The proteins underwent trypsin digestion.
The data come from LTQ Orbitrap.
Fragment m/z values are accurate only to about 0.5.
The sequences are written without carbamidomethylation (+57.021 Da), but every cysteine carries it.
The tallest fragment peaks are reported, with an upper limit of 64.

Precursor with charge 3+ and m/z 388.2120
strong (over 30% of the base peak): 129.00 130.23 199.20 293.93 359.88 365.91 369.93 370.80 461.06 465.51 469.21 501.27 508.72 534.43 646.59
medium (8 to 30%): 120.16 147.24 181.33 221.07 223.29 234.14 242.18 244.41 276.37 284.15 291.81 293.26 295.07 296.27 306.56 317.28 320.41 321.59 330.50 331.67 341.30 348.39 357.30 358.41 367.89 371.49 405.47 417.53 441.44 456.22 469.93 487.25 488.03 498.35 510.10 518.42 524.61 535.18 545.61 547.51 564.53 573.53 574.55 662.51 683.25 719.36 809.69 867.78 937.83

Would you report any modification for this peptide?
Modifications to report: none.

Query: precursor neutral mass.
With 1.00728 as the proton mass, (m/z − 1.00728) × 3 = 1161.614 Da.

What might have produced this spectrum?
{"PKKFQGENSK": 0.99}

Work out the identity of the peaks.
120.16 = imm F, 147.24 = y1, 234.14 = y2, 348.39 = y3, 405.47 = y7++, 465.51 = b8++, 469.21 = y8++, 501.27 = b4, 508.72 = b9++, 534.43 = y5, 662.51 = y6, 809.69 = y7

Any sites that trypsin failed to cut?
Total missed: 2 (after K2 and K3).

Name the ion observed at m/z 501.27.
The ion b4 gives the peak at m/z 501.27; it corresponds to the first 4 residues (PKKF), charge 1+.

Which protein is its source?
Coiled-coil domain-containing protein 124 (Ccdc124, Q9D8X2), residues 2 to 11.